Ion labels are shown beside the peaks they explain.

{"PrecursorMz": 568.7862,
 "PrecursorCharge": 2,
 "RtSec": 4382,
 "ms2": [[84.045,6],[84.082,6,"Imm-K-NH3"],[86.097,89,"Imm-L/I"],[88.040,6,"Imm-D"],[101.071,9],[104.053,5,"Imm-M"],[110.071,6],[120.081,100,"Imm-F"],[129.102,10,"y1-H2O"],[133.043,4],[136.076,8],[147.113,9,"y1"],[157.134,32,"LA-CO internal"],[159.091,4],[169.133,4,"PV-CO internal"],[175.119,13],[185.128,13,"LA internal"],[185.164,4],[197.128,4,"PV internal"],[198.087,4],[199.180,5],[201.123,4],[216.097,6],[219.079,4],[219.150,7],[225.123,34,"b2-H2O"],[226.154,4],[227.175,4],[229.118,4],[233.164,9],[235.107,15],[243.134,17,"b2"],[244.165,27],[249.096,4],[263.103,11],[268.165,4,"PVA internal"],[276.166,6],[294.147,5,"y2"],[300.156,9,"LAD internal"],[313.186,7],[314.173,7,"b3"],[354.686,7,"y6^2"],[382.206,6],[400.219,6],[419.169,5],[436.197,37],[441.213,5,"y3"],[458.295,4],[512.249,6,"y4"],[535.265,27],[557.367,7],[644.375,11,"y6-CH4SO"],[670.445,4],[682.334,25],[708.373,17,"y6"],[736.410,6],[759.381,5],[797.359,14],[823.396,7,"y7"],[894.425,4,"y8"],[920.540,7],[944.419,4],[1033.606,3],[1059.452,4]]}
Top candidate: [Acetyl]-SLADPVAFM[Oxidation]K
Confidence in the match: very strong
Calculated mass: 1135.5583 Da
Cleavages seen: 7 of 9
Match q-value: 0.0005
Order not shown by the fragments: S1-L2, P5-V6

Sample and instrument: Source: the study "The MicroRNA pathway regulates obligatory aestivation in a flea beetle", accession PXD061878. The sample material stems from Psylliodes chrysocephalus. Experimental condition: material: whole body, adult females (pool of 4). Proteins were digested with trypsin. Note that the data were acquired on Q Exactive with HCD fragmentation.